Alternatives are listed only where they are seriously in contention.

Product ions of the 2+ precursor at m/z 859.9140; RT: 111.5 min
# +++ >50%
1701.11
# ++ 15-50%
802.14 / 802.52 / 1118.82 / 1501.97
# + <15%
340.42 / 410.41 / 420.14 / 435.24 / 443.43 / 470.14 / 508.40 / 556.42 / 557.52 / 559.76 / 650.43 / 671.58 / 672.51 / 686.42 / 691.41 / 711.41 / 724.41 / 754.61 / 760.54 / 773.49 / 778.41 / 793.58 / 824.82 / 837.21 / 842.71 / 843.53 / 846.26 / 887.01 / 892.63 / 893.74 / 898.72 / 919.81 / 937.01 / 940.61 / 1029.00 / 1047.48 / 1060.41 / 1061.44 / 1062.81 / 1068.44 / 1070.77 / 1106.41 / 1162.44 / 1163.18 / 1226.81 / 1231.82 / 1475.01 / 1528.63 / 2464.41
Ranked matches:
  LSASEIGYIIDHSDAK (0.99)
Formula: C75H119N19O27; Matched intensity: 16%; Bonds covered: 6 of 15; Protein: AMP-binding enzyme (dnl_46500, A0A975BBH5); Residues: 95-110; Taxon: Desulfonema limicola; Neutral mass: 1717.813 Da; Stretches of unproven order: L1-E5, G7-Y8, H12-D14, A15-K16
Ions assigned: 557.52 y5 | 672.51 y6 | 793.58 a8 | 898.72 y8 | 1118.82 y10 | 1231.82 y11 | 1501.97 b14

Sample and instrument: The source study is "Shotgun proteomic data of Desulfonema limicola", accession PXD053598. The biological material was derived from Desulfonema limicola str. Jadebusen. Proteins were digested with trypsin. Analysis was carried out on Bruker Daltonics amaZon series. Fragment tolerance: 0.5 m/z.